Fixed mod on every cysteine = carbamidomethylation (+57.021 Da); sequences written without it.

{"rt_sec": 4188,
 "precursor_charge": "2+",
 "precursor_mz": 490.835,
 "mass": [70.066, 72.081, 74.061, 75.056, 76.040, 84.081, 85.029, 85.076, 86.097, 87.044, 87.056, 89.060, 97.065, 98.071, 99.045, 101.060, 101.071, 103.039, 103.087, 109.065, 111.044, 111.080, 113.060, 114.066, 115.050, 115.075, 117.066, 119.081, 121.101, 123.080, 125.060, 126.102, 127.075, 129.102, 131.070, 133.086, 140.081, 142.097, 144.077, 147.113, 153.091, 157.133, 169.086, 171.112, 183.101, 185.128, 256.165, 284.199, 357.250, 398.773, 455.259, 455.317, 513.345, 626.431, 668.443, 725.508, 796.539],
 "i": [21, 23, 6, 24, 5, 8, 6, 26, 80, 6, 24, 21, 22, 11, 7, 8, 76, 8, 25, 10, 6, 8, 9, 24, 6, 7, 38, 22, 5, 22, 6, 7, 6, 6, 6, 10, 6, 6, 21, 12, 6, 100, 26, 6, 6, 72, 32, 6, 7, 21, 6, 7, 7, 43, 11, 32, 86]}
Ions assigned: y1 (147.113), y3 (357.250), y4 (513.345), y5 (626.431), y6 (725.508), y7 (796.539), y7 2+ (398.773), y8 2+ (455.317), b2 (185.128), b3 (256.165), y1-H2O (129.102), a2 (157.133), internal AV (171.112), internal LAV (284.199), immonium P (70.066), immonium V (72.081), immonium K-NH3 (84.081), immonium L/I (86.097)
Candidate sequences:
  ALAVLRPLK (99%)
PTMs: none
Formula: C46H85N13O10
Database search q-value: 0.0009
Protein's organism: Chlamydomonas reinhardtii
Precursor neutral mass: 979.655 Da
Stretches of unproven order: P7-L8

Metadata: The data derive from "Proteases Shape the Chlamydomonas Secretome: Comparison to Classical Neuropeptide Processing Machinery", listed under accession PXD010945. Taxon: Chlamydomonas reinhardtii. Sample conditions: material: soluble secretome of mating gametes; extract: SDS-PAGE gel slice, tryptic digest. Digestion protease: trypsin. For these measurements the instrument was Orbitrap Fusion.